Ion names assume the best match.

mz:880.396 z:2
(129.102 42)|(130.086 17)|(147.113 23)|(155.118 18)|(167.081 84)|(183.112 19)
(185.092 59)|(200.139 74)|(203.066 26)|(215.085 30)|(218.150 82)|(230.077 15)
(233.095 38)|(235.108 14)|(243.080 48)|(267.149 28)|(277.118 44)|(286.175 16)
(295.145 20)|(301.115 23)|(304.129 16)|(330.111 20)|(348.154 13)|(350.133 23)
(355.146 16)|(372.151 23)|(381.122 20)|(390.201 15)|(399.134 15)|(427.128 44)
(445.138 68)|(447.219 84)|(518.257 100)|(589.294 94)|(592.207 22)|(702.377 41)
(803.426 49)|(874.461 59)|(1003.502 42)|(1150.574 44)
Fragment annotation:
y1 147.113
y2 218.150
y4 390.201
y5 447.219
y6 518.257
y7 589.294
y8 702.377
y9 803.426
y10 874.461
y11 1003.502
y12 1150.574
y1-H2O 129.102
y1-NH3 130.086
y2-H2O 200.139
b2-H2O 243.080
b3-H2O 330.111
b4-H2O 445.138
b5-H2O 592.207
a2 233.095
internal-SD 203.066
internal-GGD 230.077
internal-FF-CO 267.149
internal-FE 277.118
internal-ATL 286.175
internal-FF 295.145
internal-AGGD 301.115
internal-FEA 348.154
internal-SDF 350.133
Putative peptide: EMSDFFEATLAAGGDAK
Estimated confidence: 99%
Intensity explained: 77% | Cleavages seen: 11 of 16 | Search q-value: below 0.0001 | From protein: Aspartyl/glutamyl-tRNA(Asn/Gln) amidotransferase subunit B (gatB, A0A0B6AYD2) | Residues: 323-339 | Taxon: Priestia megaterium

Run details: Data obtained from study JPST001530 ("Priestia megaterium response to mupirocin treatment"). Taxon: Priestia megaterium NBRC 15308 = ATCC 14581. The study examines the expression of two isoleucyl-tRNA synthetase genes (ileS1, constitutive; ileS2, stress-induced and conferring mupirocin resistance) in Priestia megaterium. Cells were grown under control conditions and with mupirocin, and their proteomes were analysed. Experimental condition: strain: NBRC 15308 (ATCC 14581). The protease here was trypsin. The peptides were measured on Q Exactive.